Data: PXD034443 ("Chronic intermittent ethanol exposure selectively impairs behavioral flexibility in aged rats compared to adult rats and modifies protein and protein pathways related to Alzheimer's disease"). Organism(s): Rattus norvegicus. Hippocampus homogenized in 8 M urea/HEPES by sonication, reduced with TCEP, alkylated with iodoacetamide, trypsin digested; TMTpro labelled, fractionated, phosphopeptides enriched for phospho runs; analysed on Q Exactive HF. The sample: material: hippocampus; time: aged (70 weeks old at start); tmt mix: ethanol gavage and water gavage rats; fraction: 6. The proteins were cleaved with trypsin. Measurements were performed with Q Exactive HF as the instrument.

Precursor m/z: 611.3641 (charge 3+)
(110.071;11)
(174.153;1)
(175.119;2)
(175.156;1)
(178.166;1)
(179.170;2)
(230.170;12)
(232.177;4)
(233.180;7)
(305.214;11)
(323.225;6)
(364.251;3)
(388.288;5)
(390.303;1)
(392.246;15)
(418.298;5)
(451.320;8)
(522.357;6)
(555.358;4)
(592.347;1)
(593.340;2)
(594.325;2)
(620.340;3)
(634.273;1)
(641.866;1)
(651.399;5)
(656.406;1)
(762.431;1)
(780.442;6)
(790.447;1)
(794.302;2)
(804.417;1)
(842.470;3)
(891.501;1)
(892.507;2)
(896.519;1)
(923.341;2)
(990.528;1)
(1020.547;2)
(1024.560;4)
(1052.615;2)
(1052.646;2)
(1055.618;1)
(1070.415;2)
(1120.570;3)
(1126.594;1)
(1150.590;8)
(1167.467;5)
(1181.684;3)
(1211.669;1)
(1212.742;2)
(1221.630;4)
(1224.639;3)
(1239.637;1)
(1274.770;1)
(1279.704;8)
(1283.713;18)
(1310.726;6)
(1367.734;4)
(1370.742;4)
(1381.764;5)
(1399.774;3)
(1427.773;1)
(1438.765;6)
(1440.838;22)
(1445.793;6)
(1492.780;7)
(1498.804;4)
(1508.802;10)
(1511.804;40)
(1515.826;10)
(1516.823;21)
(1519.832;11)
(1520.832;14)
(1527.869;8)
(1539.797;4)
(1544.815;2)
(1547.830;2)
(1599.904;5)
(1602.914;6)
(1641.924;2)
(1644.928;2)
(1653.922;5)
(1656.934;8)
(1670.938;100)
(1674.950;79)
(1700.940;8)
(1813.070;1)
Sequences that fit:
1) (tmtpro)-SPMK(tmtpro)EEAK(tmtpro)	90%
Modifications: a TMTpro tag on the N-terminus, a TMTpro tag on K4 and a TMTpro tag on K8
Elemental formula: C62[13C]21H141N13[15N]6O23S
Calculated monoisotopic mass: 1831.0695 Da
Error: +0.5 ppm
Explained intensity: 16%
Bonds covered: 6 of 7
Protein: Neurofilament heavy polypeptide (Nefh, P16884)
Position in protein: 808-815
Neutral mass: 1831.070 Da
Order not fixed by the main ion series: P2-M3
Fragment ions:
305.214: intact tag
364.251: a1
392.246: b1
451.320: y1
522.357: y2
592.347: a3
620.340: b3
651.399: y3
762.431: y4-H2O
780.442: y4
1052.646: b4
1181.684: b5
1212.742: y5
1310.726: b6
1381.764: b7
1440.838: y7